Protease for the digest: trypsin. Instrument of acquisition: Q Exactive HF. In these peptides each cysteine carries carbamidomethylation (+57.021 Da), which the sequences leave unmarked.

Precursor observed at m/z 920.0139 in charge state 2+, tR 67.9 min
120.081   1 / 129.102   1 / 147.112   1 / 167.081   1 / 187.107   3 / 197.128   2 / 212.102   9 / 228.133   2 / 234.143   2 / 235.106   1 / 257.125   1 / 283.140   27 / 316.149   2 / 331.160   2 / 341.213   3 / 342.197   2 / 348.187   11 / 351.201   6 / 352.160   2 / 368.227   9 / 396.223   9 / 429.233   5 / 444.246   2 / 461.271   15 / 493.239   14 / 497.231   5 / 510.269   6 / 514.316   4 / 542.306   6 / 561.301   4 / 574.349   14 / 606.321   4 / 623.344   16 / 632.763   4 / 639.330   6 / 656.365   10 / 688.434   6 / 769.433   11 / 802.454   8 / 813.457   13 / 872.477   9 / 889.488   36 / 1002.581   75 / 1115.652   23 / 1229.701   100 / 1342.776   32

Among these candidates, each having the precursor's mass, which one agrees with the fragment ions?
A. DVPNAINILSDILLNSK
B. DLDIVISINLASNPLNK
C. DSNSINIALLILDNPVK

Choice A (DVPNAINILSDILLNSK).

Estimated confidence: confident, 99%
Peaks accounted for:
y1-H2O: 129.102
y1: 147.112
a2: 187.107
internal-VP: 197.128
internal-PN: 212.102
internal-IN: 228.133
y2: 234.143
internal-PNA: 283.140
internal-LSD: 316.149
y3-NH3: 331.160
internal-INI: 341.213
internal-DIL: 342.197
y3: 348.187
internal-PNAI: 396.223
internal-ILSD: 429.233
y4-NH3: 444.246
y4: 461.271
b5: 497.231
y5: 574.349
internal-PNAINI: 623.344
y7: 802.454
y8-NH3: 872.477
y8: 889.488
y9: 1002.581
y10: 1115.652
y11: 1229.701
y12: 1342.776